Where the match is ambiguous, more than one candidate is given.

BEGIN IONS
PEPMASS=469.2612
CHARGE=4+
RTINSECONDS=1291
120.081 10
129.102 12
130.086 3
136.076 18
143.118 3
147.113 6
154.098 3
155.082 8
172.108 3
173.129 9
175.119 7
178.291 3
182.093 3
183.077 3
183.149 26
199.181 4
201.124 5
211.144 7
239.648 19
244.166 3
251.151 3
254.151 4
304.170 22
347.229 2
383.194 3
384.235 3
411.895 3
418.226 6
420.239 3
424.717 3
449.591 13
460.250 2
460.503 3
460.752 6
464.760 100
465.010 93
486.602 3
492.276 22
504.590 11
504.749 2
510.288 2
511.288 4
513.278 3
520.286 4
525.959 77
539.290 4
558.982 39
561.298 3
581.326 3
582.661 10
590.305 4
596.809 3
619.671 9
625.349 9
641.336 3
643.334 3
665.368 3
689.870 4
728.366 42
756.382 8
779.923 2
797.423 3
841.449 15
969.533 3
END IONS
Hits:
1. QAVTQLRLELDEFRR (near certain)
Calculated mass: 1873.0170 Da
Error: -0.7 ppm
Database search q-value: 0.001
Species: Mus musculus
Observed mass: 1873.016 Da
Residues the ladder does not order: L8-E9, L10-D11, F13-R14
Assigned peaks: 175.119 (y1 +R); 239.648 (y3^2+ +FR); 304.170 (y4^2+ +E); 418.226 (y6^2+ +LD); 539.290 (y8^2+ +LE); 411.895 (y9^3+ +R); 449.591 (y10^3+ +L); 492.276 (y11^3+ +Q); 525.959 (y12^3+ +T); 558.982 (y13^3+ +V); 582.661 (y14^3+ +A); 590.305 (y4-NH3); 665.368 (y10-NH3^2+); 779.923 (y12-NH3^2+); 182.093 (b2-H2O); 183.077 (b2-NH3); 383.194 (b4-NH3); 625.349 (b11-H2O^2+); 689.870 (b12-H2O^2+); 841.449 (b14-H2O^2+); 172.108 (a2); 464.760 (prec-H2O^4+); 465.010 (prec-NH3^4+); 173.129 (int. VT-CO); 201.124 (int. VT); 120.081 (immonium F)

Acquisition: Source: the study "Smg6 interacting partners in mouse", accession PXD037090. Taxon: Mus musculus. Digest: trypsin. Recorded with HCD fragmentation (instrument: LTQ Orbitrap Elite).